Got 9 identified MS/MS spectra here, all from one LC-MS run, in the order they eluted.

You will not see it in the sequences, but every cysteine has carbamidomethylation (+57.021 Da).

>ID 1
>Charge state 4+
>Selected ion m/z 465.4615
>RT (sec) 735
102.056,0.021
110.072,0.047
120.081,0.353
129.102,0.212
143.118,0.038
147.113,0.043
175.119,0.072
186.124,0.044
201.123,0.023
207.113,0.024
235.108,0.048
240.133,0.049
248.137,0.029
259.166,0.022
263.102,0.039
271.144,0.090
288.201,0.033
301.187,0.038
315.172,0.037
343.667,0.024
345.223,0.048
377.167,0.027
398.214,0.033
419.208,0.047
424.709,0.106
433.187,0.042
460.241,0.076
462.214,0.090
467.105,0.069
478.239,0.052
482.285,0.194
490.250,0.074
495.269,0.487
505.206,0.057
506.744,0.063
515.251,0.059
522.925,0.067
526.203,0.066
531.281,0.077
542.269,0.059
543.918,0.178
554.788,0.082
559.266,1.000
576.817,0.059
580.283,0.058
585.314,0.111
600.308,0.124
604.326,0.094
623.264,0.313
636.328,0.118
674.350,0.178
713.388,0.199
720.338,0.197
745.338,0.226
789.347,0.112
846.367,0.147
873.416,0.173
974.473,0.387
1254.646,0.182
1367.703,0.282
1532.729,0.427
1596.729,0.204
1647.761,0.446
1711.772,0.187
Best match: FDTCLREEGKPM(+15.99)M(+15.99)GR
Match confidence: 90%
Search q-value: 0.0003 | From protein: 2-oxoglutarate dehydrogenase, mitochondrial (CHLRE_12g537200v5, A0A2K3D581) | Protein positions: 988-1002 | Protein's organism: Chlamydomonas reinhardtii | Order taken from the database: T3-K10, P11-G14
Peak identities: [(175.119, "y1+"), (623.264, "y5+"), (1596.729, "y13+"), (1711.772, "y14+"), (263.102, "b2+"), (462.214, "y4-CH4SO+"), (559.266, "y5-CH4SO+"), (1532.729, "y13-CH4SO+"), (1647.761, "y14-CH4SO+"), (235.108, "a2+"), (102.056, "imm(E)"), (120.081, "imm(F)")]

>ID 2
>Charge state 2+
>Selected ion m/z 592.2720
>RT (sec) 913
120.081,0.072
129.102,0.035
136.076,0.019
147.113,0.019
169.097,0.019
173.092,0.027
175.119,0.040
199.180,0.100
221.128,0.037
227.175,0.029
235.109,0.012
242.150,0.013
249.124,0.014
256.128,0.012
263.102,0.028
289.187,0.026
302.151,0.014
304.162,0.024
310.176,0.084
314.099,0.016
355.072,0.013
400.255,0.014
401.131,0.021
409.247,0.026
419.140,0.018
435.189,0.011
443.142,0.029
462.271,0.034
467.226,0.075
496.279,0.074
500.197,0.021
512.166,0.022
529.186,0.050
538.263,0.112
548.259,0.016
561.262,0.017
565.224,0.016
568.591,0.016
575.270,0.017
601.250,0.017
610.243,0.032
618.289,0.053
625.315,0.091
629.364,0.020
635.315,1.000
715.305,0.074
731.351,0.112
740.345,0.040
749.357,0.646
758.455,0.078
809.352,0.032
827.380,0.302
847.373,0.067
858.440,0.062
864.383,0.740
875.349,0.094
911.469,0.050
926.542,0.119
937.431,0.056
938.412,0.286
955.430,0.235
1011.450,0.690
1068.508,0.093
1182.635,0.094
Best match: ATFDNPAYER
Match confidence: 99%
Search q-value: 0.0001 | Order taken from the database: A1-T2
Peak identities: [(175.119, "y1+"), (304.162, "y2+"), (467.226, "y3+"), (538.263, "y4+"), (635.315, "y5+"), (749.357, "y6+"), (864.383, "y7+"), (1011.450, "y8+"), (173.092, "b2+"), (435.189, "b4+"), (618.289, "y5-NH3+"), (731.351, "y6-H2O+"), (302.151, "b3-H2O+"), (169.097, "int(PA)"), (221.128, "int(TF-CO)"), (235.109, "int(AY)"), (249.124, "int(TF)"), (263.102, "int(FD)"), (120.081, "imm(F)"), (136.076, "imm(Y)")]
Likely also present: LLQSDESVYK, 2+, precursor 591.31. Ions: y1+ 147.113, b2+ 227.175, y2+ 310.176, y3+ 409.247, y4+ 496.279, y5+ 625.315, y6+ 740.345, y7+ 827.380

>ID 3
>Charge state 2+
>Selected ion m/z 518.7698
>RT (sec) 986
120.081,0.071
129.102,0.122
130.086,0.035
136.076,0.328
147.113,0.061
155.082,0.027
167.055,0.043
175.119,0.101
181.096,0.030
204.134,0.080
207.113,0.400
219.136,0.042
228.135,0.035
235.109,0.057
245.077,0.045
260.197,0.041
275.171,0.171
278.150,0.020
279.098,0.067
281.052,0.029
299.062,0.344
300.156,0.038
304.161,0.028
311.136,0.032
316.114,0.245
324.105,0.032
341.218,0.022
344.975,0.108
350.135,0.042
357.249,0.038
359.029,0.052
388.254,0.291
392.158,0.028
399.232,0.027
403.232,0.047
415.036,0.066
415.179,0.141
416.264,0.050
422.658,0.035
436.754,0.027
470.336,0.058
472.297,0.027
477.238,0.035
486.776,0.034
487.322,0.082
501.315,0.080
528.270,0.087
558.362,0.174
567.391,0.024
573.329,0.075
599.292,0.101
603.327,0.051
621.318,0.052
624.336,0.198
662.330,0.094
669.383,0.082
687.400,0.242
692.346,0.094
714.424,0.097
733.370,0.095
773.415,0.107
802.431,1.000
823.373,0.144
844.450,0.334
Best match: AYDEAVLAGK
Match confidence: 99%
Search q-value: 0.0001 | From protein: Uncharacterized protein (CHLRE_09g402300v5, A8J1J8) | Protein positions: 72-81 | Protein's organism: Chlamydomonas reinhardtii | Order taken from the database: A1-Y2
Peak identities: [(147.113, "y1+"), (204.134, "y2+"), (275.171, "y3+"), (388.254, "y4+"), (487.322, "y5+"), (558.362, "y6+"), (687.400, "y7+"), (802.431, "y8+"), (235.109, "b2+"), (350.135, "b3+"), (129.102, "y1-H2O+"), (130.086, "y1-NH3+"), (669.383, "y7-H2O+"), (207.113, "a2+"), (245.077, "int(DE)"), (279.098, "int(YD)"), (300.156, "int(EAV)"), (316.114, "int(DEA)"), (341.218, "int(VLAG)"), (415.179, "int(DEAV)"), (136.076, "imm(Y)")]

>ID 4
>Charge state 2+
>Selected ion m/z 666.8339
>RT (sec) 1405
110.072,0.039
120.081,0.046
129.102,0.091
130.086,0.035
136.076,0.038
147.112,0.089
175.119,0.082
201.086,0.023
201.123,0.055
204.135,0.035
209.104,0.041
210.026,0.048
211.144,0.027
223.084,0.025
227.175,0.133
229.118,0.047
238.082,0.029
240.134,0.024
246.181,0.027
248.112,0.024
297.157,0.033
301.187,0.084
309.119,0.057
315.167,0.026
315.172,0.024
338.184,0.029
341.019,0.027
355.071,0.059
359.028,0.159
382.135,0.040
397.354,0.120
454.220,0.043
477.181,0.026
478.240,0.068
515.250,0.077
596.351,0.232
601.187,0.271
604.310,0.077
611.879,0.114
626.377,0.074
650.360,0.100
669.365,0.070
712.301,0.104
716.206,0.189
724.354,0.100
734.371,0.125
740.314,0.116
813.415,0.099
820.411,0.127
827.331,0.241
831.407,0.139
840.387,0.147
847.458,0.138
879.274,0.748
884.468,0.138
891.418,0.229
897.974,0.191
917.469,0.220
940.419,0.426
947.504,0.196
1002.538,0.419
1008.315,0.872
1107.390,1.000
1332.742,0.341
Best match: LSNMHEDLFVK
Match confidence: 90%
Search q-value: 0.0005 | From protein: Transaldolase (CHLRE_01g032650v5, A0A2K3E6V1) | Protein positions: 347-357 | Protein's organism: Chlamydomonas reinhardtii | Order taken from the database: L1-S2, M4-E6
Peak identities: [(147.112, "y1+"), (246.181, "y2+"), (201.123, "b2+"), (315.167, "b3+"), (712.301, "b6+"), (827.331, "b7+"), (940.419, "b8+"), (129.102, "y1-H2O+"), (130.086, "y1-NH3+"), (297.157, "b3-H2O+"), (110.072, "imm(H)"), (120.081, "imm(F)")]

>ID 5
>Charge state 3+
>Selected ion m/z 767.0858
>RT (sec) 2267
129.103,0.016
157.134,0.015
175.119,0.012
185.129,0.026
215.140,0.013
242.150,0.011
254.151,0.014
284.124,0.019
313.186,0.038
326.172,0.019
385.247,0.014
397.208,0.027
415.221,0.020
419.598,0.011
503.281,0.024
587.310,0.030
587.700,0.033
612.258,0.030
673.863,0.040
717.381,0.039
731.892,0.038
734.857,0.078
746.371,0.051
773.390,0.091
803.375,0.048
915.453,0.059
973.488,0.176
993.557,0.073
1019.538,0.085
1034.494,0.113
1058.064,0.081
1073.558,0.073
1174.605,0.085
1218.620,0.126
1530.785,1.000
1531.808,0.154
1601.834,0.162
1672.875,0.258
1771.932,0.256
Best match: LAETLVAAPSKTEEEVKNLEK
Match confidence: 99%
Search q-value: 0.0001 | From protein: Uncharacterized protein (CHLRE_12g494750v5, A8JDN4) | Protein positions: 84-104 | Protein's organism: Chlamydomonas reinhardtii | Order taken from the database: L1-A2, T12-K17, N18-K21
Peak identities: [(503.281, "y4+"), (1218.620, "y10+"), (673.863, "y11++"), (717.381, "y12++"), (1530.785, "y13+"), (1601.834, "y14+"), (1672.875, "y15+"), (1771.932, "y16+"), (993.557, "y18++"), (1058.064, "y19++"), (185.129, "b2+"), (415.221, "b4+"), (129.103, "y1-H2O+"), (397.208, "b4-H2O+"), (157.134, "a2+"), (215.140, "int(TL)"), (242.150, "int(VAA)"), (313.186, "int(PSK)"), (385.247, "int(TLVA)")]

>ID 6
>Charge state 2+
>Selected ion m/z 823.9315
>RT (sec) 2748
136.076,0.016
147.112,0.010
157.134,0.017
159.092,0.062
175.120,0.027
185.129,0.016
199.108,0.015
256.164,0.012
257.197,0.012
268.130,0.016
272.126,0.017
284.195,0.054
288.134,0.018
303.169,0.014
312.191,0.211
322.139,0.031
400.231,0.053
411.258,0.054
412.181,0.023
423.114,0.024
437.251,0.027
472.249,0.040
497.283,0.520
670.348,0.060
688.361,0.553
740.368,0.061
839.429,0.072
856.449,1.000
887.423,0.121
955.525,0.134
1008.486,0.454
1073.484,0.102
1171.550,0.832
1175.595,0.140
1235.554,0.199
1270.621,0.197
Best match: AIWTGYVPAPTNQTK
Match confidence: 90%
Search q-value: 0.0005 | From protein: Uncharacterized protein (CHLRE_11g477850v5, A0A2K3D8G2) | Protein positions: 381-395 | Protein's organism: Chlamydomonas reinhardtii | Order taken from the database: A1-I2, W3-T4, G5-Y6, P8-A9, P10-T14
Peak identities: [(147.112, "y1+"), (688.361, "y6+"), (856.449, "y8+"), (955.525, "y9+"), (1175.595, "y11+"), (185.129, "b2+"), (472.249, "b4+"), (670.348, "y6-H2O+"), (839.429, "y8-NH3+"), (157.134, "a2+"), (199.108, "int(PT)"), (288.134, "int(WT)"), (322.139, "int(TGY)"), (136.076, "imm(Y)"), (159.092, "imm(W)")]

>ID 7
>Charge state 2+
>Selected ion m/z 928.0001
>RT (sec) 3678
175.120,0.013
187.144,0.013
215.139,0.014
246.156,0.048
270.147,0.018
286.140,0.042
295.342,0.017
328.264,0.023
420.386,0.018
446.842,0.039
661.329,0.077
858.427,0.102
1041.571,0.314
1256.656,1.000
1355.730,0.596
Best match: TLGEVVSQLGPIGGSVDAR
Match confidence: 90%
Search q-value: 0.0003 | From protein: Uncharacterized protein (CHLRE_16g696000v5, A0A2K3CS95) | Protein positions: 837-855 | Protein's organism: Chlamydomonas reinhardtii | Order taken from the database: T1-L2, G3-V5, S7-Q8, L9-I12, G13-D17
Peak identities: [(175.120, "y1+"), (246.156, "y2+"), (661.329, "y7+"), (1041.571, "y11+"), (1256.656, "y13+"), (1355.730, "y14+"), (215.139, "b2+"), (187.144, "a2+"), (286.140, "int(GEV)")]

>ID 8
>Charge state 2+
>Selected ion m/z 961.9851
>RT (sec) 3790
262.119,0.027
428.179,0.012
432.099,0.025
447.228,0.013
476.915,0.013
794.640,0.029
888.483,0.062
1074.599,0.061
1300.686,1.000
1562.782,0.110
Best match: FNVDFPESVTSAQAAAIR
Match confidence: 90%
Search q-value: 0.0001 | From protein: DnaJ-like protein (CHLRE_17g701500v5, A0A2K3CNY6) | Protein positions: 363-380 | Protein's organism: Chlamydomonas reinhardtii | Order taken from the database: F1-N2, D4-F5, P6-E7, S8-V9, T10-R18
Peak identities: [(888.483, "y9+"), (1074.599, "y11+"), (1300.686, "y13+"), (1562.782, "y15+"), (262.119, "b2+")]

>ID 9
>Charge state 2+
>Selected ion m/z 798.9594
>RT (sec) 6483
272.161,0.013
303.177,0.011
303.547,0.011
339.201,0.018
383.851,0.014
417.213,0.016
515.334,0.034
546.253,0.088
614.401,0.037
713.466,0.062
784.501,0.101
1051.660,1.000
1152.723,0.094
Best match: (-17.03)-QYGLTPGLAVVLVGAR
Match confidence: 90%
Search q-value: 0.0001 | From protein: Uncharacterized protein (CHLRE_03g182450v5, A8JH65) | Protein positions: 71-86 | Protein's organism: Chlamydomonas reinhardtii | Order taken from the database: Q1-L4, P6-L8, L12-V13, G14-R16
Peak identities: [(303.177, "y3+"), (515.334, "y5+"), (614.401, "y6+"), (713.466, "y7+"), (784.501, "y8+"), (1051.660, "y11+"), (1152.723, "y12+"), (546.253, "b5+"), (272.161, "int(GLT)"), (339.201, "int(PGLA)")]

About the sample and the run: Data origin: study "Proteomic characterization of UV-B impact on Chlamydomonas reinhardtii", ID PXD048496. Sample: Chlamydomonas reinhardtii. Sample details: material: cells, membrane-enriched pellet; treatment: UV-B; time: 16 h; medium: High Salt Medium. Digestion of the proteins employed trypsin. The measurements were made on Q Exactive HF.